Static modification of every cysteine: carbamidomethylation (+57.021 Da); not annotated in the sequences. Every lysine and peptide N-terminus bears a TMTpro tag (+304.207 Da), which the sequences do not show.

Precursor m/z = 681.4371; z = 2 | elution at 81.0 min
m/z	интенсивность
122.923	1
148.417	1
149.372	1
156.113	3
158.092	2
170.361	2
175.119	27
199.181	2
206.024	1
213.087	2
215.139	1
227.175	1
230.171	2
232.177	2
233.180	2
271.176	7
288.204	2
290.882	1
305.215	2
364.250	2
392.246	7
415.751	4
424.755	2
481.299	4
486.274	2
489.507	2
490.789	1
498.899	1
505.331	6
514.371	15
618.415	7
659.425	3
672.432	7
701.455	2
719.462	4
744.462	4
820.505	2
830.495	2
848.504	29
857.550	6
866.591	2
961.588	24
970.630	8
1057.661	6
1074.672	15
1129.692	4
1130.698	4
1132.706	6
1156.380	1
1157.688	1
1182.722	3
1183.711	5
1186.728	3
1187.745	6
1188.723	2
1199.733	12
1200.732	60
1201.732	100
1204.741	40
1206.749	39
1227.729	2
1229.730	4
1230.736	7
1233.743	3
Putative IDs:
#1 SLLTELILR (0.99)
Modifications: only the fixed ones
Elemental formula: C56[13C]7H113N13[15N]2O17
Calculated monoisotopic mass: 1360.8614 Da
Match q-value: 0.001
Peptide ends: one end was not made by the enzyme
Residues the ladder does not order: none
Annotation: y1 = 175.119, y2 = 288.204, y4 = 514.371, y6 = 744.462, y7 = 857.550, y8 = 970.630, b1 = 392.246, b2 = 505.331, b3 = 618.415, b4 = 719.462, b5 = 848.504, b6 = 961.588, b7 = 1074.672, y1-NH3 = 158.092, y2-NH3 = 271.176, b4-H2O = 701.455, b5-H2O = 830.495, a1 = 364.250, a5 = 820.505, precursor-H2O++ = 672.432, whole tag = 305.215

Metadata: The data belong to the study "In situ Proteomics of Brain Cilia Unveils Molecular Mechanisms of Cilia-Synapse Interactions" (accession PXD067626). This one is from Mus musculus. Experimental condition: extract: streptavidin-enriched biotinylated proteins; fraction: fraction 10. The peptides come from proteins digested with trypsin. Fragment ions were generated by HCD.